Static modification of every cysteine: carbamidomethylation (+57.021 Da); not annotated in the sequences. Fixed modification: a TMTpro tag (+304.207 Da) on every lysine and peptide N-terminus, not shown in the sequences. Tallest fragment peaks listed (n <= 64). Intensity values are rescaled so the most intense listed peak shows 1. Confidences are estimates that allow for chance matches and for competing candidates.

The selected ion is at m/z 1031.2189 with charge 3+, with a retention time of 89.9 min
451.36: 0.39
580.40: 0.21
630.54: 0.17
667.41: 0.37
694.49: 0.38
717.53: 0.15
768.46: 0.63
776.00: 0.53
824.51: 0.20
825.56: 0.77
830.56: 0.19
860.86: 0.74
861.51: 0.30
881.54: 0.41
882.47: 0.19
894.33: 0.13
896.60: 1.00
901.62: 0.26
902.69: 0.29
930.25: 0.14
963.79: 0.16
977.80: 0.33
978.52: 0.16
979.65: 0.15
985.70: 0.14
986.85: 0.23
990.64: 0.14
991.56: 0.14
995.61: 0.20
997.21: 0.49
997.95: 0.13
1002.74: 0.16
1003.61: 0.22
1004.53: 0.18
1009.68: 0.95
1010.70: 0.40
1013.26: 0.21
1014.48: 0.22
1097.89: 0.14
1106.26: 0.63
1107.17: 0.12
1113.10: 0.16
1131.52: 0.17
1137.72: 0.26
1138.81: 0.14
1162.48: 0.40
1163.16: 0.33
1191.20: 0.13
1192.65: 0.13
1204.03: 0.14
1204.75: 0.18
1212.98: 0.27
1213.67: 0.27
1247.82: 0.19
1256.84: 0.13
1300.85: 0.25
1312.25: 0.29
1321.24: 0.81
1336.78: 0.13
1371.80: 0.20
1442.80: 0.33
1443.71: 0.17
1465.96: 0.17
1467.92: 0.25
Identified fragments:
m/z 451.36: y(1)
m/z 580.40: y(2)
m/z 667.41: y(3)
m/z 768.46: y(4)
m/z 1009.68: y(6)
m/z 1137.72: y(7)
m/z 1300.85: y(8)
m/z 1371.80: y(9)
m/z 1442.80: y(10)
m/z 1191.20: y(18)^2+
m/z 1336.78: y(20)^2+
m/z 824.51: b(4)
m/z 1131.52: b(7)
m/z 630.54: b(8)^2+
m/z 694.49: b(9)^2+
m/z 776.00: b(10)^2+
m/z 825.56: b(11)^2+
m/z 860.86: b(12)^2+
m/z 896.60: b(13)^2+
m/z 977.80: b(14)^2+
m/z 1162.48: b(17)^2+
m/z 1256.84: b(19)^2+
m/z 1321.24: b(20)^2+
m/z 991.56: y(6)-H2O
m/z 1247.82: b(19)-H2O^2+
m/z 1312.25: b(20)-H2O^2+
m/z 881.54: y(5) or b(5)
m/z 1106.26: y(16)^2+ or b(16)^2+
m/z 1010.70: y(6) 13C
m/z 1138.81: y(7) 13C
m/z 1443.71: y(10) 13C
Assignment: DQYLGHLQQYVAAYQQLTSEK - high
Modifications: only the fixed ones
Chemical formula: C127[13C]14H217N31[15N]4O42
Calculated mass: 3090.6271 Da
Mass error: +2.5 ppm
Cleavages seen: 16 of 20
Protein: Golgin subfamily A member 2 (GOLGA2, Q08379)
Observed mass: 3090.635 Da

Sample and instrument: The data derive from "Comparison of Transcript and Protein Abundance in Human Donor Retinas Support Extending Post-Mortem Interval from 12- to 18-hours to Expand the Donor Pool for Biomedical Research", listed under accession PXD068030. The sample derives from Homo sapiens. Sample details: material: retina (macular punch inferior to fovea); mixed in multiplex: post-mortem interval 12 h and 18 h, 7 donors; fraction: high pH fraction 34% acetonitrile. The protein sample was treated with trypsin for digestion. Spectra were recorded on Orbitrap Eclipse using CID fragmentation. The fragment scans are low resolution (about ±0.5 m/z).